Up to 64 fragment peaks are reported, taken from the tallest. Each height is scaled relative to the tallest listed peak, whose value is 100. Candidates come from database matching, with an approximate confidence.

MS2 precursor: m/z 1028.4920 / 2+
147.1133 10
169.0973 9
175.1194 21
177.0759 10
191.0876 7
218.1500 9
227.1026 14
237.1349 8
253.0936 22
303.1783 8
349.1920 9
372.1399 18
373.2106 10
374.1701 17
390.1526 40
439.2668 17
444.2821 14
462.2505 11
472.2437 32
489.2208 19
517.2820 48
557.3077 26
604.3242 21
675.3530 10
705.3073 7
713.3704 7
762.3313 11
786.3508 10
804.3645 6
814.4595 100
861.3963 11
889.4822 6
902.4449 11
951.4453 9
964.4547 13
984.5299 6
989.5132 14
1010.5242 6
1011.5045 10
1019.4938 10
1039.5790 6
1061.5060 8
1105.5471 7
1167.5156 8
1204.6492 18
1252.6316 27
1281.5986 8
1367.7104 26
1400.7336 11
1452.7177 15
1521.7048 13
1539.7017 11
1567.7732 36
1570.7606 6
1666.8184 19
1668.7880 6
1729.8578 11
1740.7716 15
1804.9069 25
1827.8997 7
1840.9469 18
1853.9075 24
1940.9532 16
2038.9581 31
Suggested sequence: DHHVDTVFSETLASPAMAK
Estimated probability: 0.99
Modifications: none
Chemical formula: C89H138N24O30S
Monoisotopic mass: 2054.9731 Da
Precursor mass error: -1.8 ppm
Matched intensity: 44%
Backbone bonds with an ion: 15 of 18
Protein: High-affinity zinc uptake system binding-protein ZnuA (znuA, A0ABY3Z6J1)
Taxon: Streptomyces rimosus
Residues the ladder does not order: S9-E10, T11-L12, P15-A16
Identified fragments: 147.1133 = y1; 169.0973 = PA internal; 218.1500 = y2; 237.1349 = HV internal; 253.0936 = b2; 349.1920 = y3; 372.1399 = b3-H2O; 373.2106 = TLAS internal; 390.1526 = b3; 489.2208 = b4; 517.2820 = y5; 604.3242 = y6; 675.3530 = y7; 705.3073 = b6; 786.3508 = b7-H2O; 804.3645 = b7; 889.4822 = y9; 902.4449 = y17²⁺; 951.4453 = b8; 1019.4938 = parent-H2O²⁺; 1105.5471 = y11; 1167.5156 = b10; 1252.6316 = y12; 1452.7177 = y14; 1521.7048 = b14-H2O; 1539.7017 = b14; 1567.7732 = y15; 1666.8184 = y16; 1940.9532 = y18

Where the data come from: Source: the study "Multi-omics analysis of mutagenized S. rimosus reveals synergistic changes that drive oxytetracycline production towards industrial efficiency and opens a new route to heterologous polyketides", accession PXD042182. Origin (species): Streptomyces rimosus subsp. rimosus. Sample conditions: material: cells. Digested with trypsin. Run on Q Exactive HF. The peak lists were processed by MaxQuant, which moves fragments of known charge to their 1+ m/z.